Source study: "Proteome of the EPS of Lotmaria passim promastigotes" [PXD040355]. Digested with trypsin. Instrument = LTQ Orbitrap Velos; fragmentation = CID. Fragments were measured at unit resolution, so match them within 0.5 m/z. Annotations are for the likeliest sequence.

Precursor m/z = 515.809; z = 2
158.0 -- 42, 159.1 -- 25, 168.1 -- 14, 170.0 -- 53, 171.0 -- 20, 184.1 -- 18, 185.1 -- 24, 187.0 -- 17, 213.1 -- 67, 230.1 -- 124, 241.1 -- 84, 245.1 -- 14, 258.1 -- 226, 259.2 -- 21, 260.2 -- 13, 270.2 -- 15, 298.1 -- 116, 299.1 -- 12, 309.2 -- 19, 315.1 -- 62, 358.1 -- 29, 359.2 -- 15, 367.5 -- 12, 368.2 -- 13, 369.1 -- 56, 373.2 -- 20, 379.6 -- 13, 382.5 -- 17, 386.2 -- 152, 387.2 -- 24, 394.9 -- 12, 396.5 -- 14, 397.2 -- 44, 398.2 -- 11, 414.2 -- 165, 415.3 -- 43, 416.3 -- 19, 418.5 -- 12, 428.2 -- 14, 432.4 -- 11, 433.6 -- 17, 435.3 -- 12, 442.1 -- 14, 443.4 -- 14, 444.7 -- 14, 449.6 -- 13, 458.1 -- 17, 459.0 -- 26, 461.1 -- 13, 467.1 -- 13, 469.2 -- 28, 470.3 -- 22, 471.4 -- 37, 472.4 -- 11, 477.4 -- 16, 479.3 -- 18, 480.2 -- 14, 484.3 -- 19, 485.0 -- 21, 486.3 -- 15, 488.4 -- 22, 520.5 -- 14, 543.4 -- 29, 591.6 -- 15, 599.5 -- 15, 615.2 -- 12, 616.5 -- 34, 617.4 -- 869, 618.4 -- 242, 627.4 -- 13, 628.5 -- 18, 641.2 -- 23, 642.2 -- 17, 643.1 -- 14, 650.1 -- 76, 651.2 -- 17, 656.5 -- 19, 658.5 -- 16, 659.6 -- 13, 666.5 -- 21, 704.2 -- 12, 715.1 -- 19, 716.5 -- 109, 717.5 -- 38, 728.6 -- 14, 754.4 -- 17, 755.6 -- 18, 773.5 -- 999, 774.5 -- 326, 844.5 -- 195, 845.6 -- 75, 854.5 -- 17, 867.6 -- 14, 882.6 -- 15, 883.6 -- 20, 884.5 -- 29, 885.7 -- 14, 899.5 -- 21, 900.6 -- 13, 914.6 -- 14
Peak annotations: 617.4: y5; 716.5: y6; 773.5: y7; 844.5: y8; 258.1: b2; 315.1: b3; 414.2: b4; 884.5: b8; 241.1: b2-17; 298.1: b3-17; 230.1: a2; 386.2: a4; 415.3: b4 M+1; 618.4: y5 M+1; 717.5: y6 M+1; 774.5: y7 M+1; 845.6: y8 M+1; 885.7: b8 M+1
Proposed peptide: WAGVPFILK, 99%
Mods: none
Chemical formula: C53H79N11O10
Monoisotopic mass: 1029.6011 Da
Bonds covered: 5 of 8
Order taken from the database: P5-L8